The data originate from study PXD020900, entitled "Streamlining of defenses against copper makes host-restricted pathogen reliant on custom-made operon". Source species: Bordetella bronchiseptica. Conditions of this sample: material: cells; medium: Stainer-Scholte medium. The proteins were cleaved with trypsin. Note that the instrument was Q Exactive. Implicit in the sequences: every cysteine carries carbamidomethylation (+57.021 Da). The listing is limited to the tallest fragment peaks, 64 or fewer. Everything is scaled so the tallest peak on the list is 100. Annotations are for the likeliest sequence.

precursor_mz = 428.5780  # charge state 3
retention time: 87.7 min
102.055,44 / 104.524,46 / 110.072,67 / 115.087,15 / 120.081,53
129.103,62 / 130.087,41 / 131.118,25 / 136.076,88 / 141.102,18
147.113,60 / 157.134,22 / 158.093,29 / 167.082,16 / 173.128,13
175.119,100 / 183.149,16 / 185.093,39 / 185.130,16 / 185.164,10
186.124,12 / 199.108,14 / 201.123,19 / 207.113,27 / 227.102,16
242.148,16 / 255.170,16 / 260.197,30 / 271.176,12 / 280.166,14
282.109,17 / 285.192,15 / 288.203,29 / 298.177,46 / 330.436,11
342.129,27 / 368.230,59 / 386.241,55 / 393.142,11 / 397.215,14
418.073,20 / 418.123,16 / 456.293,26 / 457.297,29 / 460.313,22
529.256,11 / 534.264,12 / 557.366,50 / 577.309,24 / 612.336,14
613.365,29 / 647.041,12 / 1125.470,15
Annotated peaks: 147.11 -> y_1 +K, 260.20 -> y_2 +L, 460.31 -> y_4 +SL, 557.37 -> y_5 +P, 186.12 -> b_2 +KG, 285.19 -> b_3 +V, 386.24 -> b_4 +T, 242.15 -> b_5++ +P, 612.34 -> b_6 +E, 129.10 -> y_1-H2O, 130.09 -> y_1-NH3, 368.23 -> b_4-H2O, 280.17 -> internal VTP-H2O, 298.18 -> internal VTP, 342.13 -> internal PED, 102.06 -> Imm-E
Proposed peptides:
- KGVTPEDPSLLK (high, 99%)
Theoretical neutral mass: 1282.7133 Da
Precursor mass error: -0.9 ppm
Bond coverage: 9 of 11
Source protein: TRAP transporter solute receptor, DctP family (L490_2091, A0ABR4RA09)
Position in protein: 279-290
Neutral mass: 1282.712 Da